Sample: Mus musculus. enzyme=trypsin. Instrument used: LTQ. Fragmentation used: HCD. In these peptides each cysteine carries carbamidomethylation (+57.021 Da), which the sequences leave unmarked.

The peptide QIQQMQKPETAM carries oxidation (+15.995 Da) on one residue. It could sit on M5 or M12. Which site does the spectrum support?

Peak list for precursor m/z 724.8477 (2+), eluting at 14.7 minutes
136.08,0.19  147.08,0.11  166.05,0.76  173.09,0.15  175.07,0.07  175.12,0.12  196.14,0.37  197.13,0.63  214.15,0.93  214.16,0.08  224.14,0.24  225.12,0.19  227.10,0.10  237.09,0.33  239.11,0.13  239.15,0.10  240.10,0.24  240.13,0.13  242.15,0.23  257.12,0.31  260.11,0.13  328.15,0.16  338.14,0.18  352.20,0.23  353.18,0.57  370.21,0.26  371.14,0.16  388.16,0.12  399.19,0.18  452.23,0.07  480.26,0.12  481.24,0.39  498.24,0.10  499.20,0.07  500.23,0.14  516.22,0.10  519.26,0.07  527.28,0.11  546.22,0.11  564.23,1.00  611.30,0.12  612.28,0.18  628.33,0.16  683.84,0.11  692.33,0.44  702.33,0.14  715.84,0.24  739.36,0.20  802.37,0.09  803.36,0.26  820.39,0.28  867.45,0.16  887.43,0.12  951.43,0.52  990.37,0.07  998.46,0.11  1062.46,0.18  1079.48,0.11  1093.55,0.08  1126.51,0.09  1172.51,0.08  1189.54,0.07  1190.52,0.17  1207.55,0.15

Modification site M12, peptide QIQQMQKPETAM[+15.9949]. Modification at M12 explains y(1) at 166.05, y(5) at 564.23 and y(6) at 692.33; modification at M5 does not.

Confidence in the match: 99%
Peak annotations: 166.05 [y(1)]; 237.09 [y(2)]; 338.14 [y(3)]; 564.23 [y(5)]; 692.33 [y(6)]; 820.39 [y(7)]; 951.43 [y(8)]; 1079.48 [y(9)]; 1207.55 [y(10)]; 242.15 [b(2)]; 370.21 [b(3)]; 173.09 [y(2)-CH4SO]; 500.23 [y(5)-CH4SO]; 546.22 [y(5)-H2O]; 628.33 [y(6)-CH4SO]; 802.37 [y(7)-H2O]; 803.36 [y(7)-NH3]; 887.43 [y(8)-CH4SO]; 1062.46 [y(9)-NH3]; 1189.54 [y(10)-H2O]; 1190.52 [y(10)-NH3]; 224.14 [b(2)-H2O]; 225.12 [b(2)-NH3]; 352.20 [b(3)-H2O]; 353.18 [b(3)-NH3]; 480.26 [b(4)-H2O]; 481.24 [b(4)-NH3]; 611.30 [b(5)-H2O]; 612.28 [b(5)-NH3]; 739.36 [b(6)-H2O]; 867.45 [b(7)-H2O]; 1093.55 [b(9)-H2O]; 214.15 [a(2)]; 715.84 [parent-H2O++]; 227.10 [internal PE]; 257.12 [internal QQ]; 260.11 [internal QM]; 328.15 [internal PET]; 388.16 [internal QQM]; 399.19 [internal PETA]; 516.22 [internal QQMQ]